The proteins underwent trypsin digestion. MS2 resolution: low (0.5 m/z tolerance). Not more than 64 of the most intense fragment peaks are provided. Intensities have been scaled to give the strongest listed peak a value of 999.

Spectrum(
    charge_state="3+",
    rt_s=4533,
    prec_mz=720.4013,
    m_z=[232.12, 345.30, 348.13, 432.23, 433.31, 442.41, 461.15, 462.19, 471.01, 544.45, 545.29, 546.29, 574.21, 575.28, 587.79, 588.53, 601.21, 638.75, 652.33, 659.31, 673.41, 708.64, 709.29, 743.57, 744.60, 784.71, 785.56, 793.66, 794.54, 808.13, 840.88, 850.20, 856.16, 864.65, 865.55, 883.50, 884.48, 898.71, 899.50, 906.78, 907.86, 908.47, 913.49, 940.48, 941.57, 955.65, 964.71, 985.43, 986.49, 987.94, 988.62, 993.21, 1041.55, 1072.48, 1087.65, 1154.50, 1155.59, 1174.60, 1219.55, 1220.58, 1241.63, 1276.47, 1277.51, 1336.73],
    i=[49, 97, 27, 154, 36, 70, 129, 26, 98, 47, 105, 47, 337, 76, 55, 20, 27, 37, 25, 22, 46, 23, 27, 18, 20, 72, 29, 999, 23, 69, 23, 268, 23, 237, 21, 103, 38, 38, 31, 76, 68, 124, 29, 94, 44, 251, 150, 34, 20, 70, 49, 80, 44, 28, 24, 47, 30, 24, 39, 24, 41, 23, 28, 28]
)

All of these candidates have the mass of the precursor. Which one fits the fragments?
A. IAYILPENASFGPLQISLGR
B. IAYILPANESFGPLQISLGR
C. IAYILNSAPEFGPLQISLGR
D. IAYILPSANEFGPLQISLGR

B: IAYILPANESFGPLQISLGR.

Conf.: 0.99
Matched peaks:
y_15^2	793.66
b_5	574.21
y_16^2	850.20
b_18-H2O^2	955.65
b_16^2	864.65
y_4	432.23
b_18^2	964.71
b_4	461.15
b_17^2	908.47
y_5	545.29
y_8	883.50
y_9^2	471.01
y_3	345.30
y_9	940.48
b_19^2	993.21
b_5 13C	575.28
y_18^2	987.94
y_11^2	587.79
y_2	232.12
y_10^2	544.45
y_6	673.41
y_9 13C	941.57
b_11	1219.55
y_8 13C	884.48
b_12^2	638.75
y_4 13C	433.31
b_9	985.43
b_10	1072.48
b_3	348.13
y_13^2	709.29
b_4 13C	462.19
y_12^2	652.33
y_11	1174.60
y_10	1087.65
b_11 13C	1220.58
b_12	1276.47
b_9 13C	986.49